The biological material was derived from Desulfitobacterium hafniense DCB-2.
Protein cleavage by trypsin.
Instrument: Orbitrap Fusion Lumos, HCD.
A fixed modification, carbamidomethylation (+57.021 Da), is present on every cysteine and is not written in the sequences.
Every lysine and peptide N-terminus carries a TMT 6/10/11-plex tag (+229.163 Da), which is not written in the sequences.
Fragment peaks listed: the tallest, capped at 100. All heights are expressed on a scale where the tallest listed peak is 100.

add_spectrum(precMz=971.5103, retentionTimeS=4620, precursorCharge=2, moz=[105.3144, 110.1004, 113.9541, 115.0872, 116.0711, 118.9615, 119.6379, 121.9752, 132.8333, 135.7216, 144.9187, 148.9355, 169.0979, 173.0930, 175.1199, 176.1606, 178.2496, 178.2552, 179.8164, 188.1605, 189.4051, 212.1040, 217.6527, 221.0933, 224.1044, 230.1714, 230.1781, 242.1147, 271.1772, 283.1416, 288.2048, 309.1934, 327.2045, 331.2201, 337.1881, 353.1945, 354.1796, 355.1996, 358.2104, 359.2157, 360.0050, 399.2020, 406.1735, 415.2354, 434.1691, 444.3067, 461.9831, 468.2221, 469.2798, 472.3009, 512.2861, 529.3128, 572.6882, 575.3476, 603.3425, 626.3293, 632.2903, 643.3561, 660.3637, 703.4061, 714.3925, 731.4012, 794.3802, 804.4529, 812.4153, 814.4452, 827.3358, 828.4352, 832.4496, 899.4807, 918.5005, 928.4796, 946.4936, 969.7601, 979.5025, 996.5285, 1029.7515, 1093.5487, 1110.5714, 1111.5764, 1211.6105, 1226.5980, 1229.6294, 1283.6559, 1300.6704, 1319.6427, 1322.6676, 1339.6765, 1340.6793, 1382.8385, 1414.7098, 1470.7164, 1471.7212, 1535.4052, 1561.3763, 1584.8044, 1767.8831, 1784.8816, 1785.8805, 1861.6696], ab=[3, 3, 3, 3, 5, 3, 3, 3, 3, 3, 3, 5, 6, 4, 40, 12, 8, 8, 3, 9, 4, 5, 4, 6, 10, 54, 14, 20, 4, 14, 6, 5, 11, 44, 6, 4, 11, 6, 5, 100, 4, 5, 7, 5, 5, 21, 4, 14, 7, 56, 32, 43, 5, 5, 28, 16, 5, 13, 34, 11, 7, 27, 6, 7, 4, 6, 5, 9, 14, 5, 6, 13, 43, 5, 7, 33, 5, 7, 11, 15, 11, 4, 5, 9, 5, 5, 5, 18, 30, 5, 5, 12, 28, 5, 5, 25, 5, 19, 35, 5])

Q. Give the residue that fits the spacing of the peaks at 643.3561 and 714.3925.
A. The match is alanine (A): gap 71.0364, residue mass 71.0371.

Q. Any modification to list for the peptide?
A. Nope.

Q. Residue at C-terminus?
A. R, that is, arginine.

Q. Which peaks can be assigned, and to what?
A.
* 359.2157 = b(1)+
* 472.3009 = b(2)+
* 230.1714 = tag ion
* 331.2201 = a(1)+
* 529.3128 = y(5)+
* 946.4936 = b(7)+
* 175.1199 = y(1)+
* 660.3637 = b(4)+
* 996.5285 = y(10)+
* 512.2861 = y(5)-NH3+
* 1340.6793 = y(14)+ isotope
* 603.3425 = b(3)+
* 731.4012 = b(5)+
* 444.3067 = a(2)+
* 242.1147 = internal PGS
* 1339.6765 = y(14)+
* 626.3293 = y(6)-NH3+
* 1111.5764 = y(11)+ isotope
* 832.4496 = b(6)+
* 468.2221 = internal PANAN
* 283.1416 = internal NPA
* 643.3561 = y(6)+
* 928.4796 = b(7)-H2O+
* 1470.7164 = y(15)+
* 1110.5714 = y(11)+
* 703.4061 = a(5)+
* 1211.6105 = y(12)+
* 354.1796 = internal PANA
* 224.1044 = internal PGS-H2O
* 828.4352 = y(8)+
* 714.3925 = y(7)+
* 804.4529 = a(6)+
* 1093.5487 = y(11)-NH3+
* 979.5025 = y(10)-NH3+
* 355.1996 = internal PGSI
* 814.4452 = b(6)-H2O+
* 918.5005 = a(7)+
* 169.0979 = internal PA
* 288.2048 = y(2)+
* 575.3476 = a(3)+
* 358.2104 = y(3)-NH3+
* 415.2354 = y(4)-NH3+
* 899.4807 = y(9)+
* 212.1040 = internal NP
* 271.1772 = y(2)-NH3+
* 173.0930 = internal AT

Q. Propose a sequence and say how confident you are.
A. ELMGATNPANANPGSIR
Conf.: confident, 99%

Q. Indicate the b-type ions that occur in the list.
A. b1, b2, b3, b4, b5, b6 and b7.